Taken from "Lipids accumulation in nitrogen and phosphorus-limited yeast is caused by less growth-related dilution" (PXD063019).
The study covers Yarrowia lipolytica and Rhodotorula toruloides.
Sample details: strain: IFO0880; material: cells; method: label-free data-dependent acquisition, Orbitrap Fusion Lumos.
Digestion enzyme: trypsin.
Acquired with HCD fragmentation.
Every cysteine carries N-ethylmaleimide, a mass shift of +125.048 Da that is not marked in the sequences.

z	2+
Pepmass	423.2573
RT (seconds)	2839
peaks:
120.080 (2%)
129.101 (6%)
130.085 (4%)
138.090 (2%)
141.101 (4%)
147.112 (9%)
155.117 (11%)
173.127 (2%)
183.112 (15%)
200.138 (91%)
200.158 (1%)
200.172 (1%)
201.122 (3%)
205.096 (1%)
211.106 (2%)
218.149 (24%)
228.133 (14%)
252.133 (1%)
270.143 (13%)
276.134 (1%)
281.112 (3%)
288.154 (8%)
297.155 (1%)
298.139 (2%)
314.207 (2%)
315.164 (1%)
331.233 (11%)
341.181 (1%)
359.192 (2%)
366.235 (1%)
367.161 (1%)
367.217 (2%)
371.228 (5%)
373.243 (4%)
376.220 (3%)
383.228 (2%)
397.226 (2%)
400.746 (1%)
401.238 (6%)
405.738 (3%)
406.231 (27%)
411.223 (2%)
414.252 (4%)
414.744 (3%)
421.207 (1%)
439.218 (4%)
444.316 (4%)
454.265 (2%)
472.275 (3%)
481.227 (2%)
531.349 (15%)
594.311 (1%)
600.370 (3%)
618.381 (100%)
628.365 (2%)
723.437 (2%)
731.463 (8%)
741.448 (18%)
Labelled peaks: y1 (147.112); y2 (218.149); y3 (331.233); y4 (444.316); y5 (531.349); y6 (618.381); y7 (731.463); y7++ (366.235); b2 (228.133); b3 (315.164); b6 (628.365); y1-H2O (129.101); y1-NH3 (130.085); y2-NH3 (201.122); y3-NH3 (314.207); y6-H2O (600.370); b2-NH3 (211.106); b3-H2O (297.155); b3-NH3 (298.139); a2 (200.138); precursor-H2O++ (414.252); precursor-NH3++ (414.744); LSS-H2O internal (270.143); LSS internal (288.154); LSSL internal (401.238)
Rank 1: NLSSLIAK [very high, 99%]
Modifications: none | Chemical formula: C37H68N10O12 | Explained intensity: 72% | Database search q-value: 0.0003 | Observed mass: 844.500 Da | Order not shown by the fragments: none